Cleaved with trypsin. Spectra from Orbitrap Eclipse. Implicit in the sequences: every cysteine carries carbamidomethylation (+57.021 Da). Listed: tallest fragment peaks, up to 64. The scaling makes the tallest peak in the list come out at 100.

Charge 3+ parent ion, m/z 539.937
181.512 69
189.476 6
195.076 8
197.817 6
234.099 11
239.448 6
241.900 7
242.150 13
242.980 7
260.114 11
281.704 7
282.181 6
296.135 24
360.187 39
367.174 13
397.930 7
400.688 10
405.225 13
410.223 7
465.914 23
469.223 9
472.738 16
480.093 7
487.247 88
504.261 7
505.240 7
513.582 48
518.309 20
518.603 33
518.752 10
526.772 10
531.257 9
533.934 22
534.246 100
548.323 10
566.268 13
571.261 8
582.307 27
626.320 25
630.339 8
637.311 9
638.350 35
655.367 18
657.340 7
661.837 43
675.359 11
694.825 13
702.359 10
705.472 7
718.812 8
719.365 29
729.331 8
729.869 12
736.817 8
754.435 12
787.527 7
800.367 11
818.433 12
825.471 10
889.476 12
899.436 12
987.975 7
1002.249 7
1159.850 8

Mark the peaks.
487.247 y12^3, 661.837 y11^2, 360.187 y5^2, 518.603 prec-64^3, 719.365 y5, 582.307 y4, 626.320 y10^2, 296.135 b3, 533.934 prec-18^3, 518.309 y4-64, 655.367 y5-64, 405.225 y3-64, 566.268 b6, 367.174 b4, 818.433 y6, 889.476 y7, 899.436 b9, 754.435 y6-64, 800.367 b8, 400.688 b8^2, 518.752 b10^2, 526.772 y8^2, 825.471 y7-64, 469.223 y3, 729.331 b7

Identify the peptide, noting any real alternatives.
GTHAAQYAVHLM(ox)FR
Estimated confidence: 99%